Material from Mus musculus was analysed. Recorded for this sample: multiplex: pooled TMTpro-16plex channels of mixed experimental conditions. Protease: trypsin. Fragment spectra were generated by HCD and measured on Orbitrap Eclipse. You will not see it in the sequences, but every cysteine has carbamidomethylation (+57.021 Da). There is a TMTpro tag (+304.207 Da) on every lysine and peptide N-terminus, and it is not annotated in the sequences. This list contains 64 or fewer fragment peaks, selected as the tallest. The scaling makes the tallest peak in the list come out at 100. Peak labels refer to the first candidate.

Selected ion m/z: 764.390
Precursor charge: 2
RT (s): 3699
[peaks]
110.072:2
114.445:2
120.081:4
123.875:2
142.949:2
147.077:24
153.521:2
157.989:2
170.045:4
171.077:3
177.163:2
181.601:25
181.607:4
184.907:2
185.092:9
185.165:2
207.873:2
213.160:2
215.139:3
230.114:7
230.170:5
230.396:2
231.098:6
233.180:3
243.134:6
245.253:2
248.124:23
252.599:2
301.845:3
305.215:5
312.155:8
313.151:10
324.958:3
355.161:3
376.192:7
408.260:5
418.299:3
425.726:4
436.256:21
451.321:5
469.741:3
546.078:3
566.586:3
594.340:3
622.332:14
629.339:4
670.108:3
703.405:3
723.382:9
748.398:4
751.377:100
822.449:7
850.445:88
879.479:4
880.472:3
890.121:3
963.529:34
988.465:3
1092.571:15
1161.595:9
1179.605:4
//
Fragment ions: y1 = 147.077; y2 = 248.124; b1 = 436.256; b2 = 622.332; b3 = 751.377; b4 = 850.445; b5 = 963.529; b6 = 1092.571; b7 = 1179.605; y2-H2O = 230.114; y2-NH3 = 231.098; b7-H2O = 1161.595; a1 = 408.260; a2 = 594.340; a3 = 723.382; a4 = 822.449; int VL-CO = 185.165; int VL = 213.160; int LE-CO = 215.139; int LE = 243.134; whole tag = 305.215
Peptide call: MWEVLESTTQ, 99%
Modified residues: only the fixed ones; Formula: C61[13C]7H107N13[15N]2O22S; Theoretical neutral mass: 1526.7611 Da; Share of listed intensity explained: 70%; Bond coverage: 9 of 9; Species: Mus musculus; Neutral mass: 1526.765 Da; Specificity: one end was not made by the enzyme; Order taken from the database: none